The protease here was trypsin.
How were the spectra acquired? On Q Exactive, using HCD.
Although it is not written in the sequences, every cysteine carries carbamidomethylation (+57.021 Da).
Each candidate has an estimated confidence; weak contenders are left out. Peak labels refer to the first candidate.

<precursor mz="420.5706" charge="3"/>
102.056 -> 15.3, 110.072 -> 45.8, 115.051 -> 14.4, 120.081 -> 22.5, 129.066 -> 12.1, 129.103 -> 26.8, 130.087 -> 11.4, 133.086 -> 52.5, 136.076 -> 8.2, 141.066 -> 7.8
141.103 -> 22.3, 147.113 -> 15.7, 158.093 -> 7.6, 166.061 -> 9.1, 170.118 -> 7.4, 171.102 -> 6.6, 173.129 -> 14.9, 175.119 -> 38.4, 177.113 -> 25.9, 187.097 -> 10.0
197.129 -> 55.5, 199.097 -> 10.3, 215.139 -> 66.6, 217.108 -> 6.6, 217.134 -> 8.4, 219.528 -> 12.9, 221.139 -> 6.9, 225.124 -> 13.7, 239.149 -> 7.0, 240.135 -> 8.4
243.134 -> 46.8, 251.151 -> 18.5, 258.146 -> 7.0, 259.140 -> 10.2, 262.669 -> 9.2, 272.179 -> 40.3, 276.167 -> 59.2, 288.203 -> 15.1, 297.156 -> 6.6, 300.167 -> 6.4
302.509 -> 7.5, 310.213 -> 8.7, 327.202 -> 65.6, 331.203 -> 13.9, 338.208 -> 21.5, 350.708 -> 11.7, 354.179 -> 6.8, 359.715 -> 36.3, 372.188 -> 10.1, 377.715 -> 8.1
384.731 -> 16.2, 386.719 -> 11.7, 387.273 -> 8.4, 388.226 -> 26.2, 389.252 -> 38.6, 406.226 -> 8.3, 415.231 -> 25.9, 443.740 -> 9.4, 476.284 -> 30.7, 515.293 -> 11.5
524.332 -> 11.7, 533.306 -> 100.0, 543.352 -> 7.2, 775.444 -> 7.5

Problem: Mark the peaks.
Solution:
* 175.119 = y1 +R
* 276.167 = y2 +T
* 389.252 = y3 +I
* 476.284 = y4 +S
* 533.306 = y5 +G
* 775.444 = y6 +K(+114.04)
* 388.226 = y6^2
* 243.134 = b2 +EL
* 158.093 = y1-NH3
* 259.140 = y2-NH3
* 515.293 = y5-H2O
* 443.740 = y7-H2O^2
* 225.124 = b2-H2O
* 338.208 = b3-H2O
* 102.056 = a1
* 215.139 = a2
* 240.135 = internal GSI-H2O
* 258.146 = internal GSI

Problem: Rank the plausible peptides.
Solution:
1. ELLEK(+114.04)GSITR	99%

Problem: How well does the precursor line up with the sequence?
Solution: Calculation gives m/z 420.5700, hence an error of +1.5 ppm.

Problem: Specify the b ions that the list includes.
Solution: b2.